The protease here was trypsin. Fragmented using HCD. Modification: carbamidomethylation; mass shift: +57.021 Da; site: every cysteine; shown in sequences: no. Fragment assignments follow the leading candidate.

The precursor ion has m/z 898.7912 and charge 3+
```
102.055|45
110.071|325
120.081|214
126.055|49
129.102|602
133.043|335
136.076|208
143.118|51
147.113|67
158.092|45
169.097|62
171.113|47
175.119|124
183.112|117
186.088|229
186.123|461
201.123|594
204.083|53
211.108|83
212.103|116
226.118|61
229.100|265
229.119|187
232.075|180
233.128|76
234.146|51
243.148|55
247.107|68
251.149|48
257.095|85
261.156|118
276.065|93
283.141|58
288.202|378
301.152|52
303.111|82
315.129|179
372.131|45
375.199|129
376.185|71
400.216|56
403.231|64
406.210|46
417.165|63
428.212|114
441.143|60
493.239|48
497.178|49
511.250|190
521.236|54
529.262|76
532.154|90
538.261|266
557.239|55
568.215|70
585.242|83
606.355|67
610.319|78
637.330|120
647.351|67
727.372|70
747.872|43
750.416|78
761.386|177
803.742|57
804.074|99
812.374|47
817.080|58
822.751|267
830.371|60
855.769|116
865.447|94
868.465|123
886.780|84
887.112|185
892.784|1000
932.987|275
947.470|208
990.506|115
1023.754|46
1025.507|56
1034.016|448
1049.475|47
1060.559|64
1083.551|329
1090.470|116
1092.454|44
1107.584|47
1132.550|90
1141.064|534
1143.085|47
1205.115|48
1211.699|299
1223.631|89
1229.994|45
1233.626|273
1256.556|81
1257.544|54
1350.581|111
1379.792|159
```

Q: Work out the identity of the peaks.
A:
ion	m/z
y1	175.119
y6	647.351
y7	761.386
y8	947.470
y9	1060.559
y10	1223.631
y12 2+	747.872
y14 2+	868.465
y15 2+	932.987
y16 2+	990.506
y17 2+	1034.016
y18 2+	1083.551
y19 2+	1141.064
y20 2+	1205.115
y20 3+	803.742
y21 2+	1233.626
y21 3+	822.751
y22 3+	855.769
b2	229.119
b5	529.262
y1-NH3	158.092
y17-NH3 2+	1025.507
y19-NH3 2+	1132.550
b2-H2O	211.108
b5-H2O	511.250
b6-H2O	610.319
b8-H2O	812.374
b13-H2O 2+	727.372
b15-H2O 2+	865.447
a1	102.055
a2	201.123
precursor-H2O 3+	892.784
int(GK)	186.123
int(GKD)	301.152
int(VGKD)	400.216
int(DVSD)	417.165
immonium Y	136.076
y20 3+ 13C	804.074

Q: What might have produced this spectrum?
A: EVGKDVSDEKLRDYIWNTLNSGR
Match confidence: near certain, 99%